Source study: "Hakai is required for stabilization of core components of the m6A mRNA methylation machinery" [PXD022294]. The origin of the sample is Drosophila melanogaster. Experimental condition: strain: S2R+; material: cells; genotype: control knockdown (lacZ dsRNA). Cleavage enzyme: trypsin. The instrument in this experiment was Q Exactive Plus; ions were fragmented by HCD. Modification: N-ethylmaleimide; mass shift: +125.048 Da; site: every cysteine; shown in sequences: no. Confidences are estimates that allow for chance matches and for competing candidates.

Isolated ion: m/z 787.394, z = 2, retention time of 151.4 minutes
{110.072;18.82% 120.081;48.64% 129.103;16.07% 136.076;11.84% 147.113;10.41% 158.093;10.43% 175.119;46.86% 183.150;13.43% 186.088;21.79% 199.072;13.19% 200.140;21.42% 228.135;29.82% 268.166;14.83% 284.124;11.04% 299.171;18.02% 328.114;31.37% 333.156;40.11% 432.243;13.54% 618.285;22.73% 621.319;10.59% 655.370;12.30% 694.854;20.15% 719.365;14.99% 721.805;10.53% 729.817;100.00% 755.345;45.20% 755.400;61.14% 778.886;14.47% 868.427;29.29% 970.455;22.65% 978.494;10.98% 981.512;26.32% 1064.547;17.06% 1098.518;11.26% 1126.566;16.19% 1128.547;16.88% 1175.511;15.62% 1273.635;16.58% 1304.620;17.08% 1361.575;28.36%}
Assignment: NAFLM(+15.99)LLHADQER [near certain, 99%]
Modified residues: oxidation on M5
Chemical formula: C68H108N20O21S
Bond coverage: 8 of 12
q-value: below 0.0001
Protein: Coatomer subunit beta (betaCOP, P45437)
Residues: 190-202
Matched peaks:
- 110.072: imm. H
- 120.081: imm. F
- 158.093: a2
- 175.119: y1
- 186.088: b2
- 333.156: b3
- 618.285: y5
- 621.319: y10²⁺
- 694.854: y11²⁺
- 755.345: y6
- 778.886: parent-NH3²⁺
- 868.427: y7
- 981.512: y8
- 1064.547: y9-CH4SO
- 1128.547: y9
Another precursor seems to contribute: LPGENNCGMVAWR [z=2] - b3 268.166, y6 719.365, y9 1175.511, y11 1361.575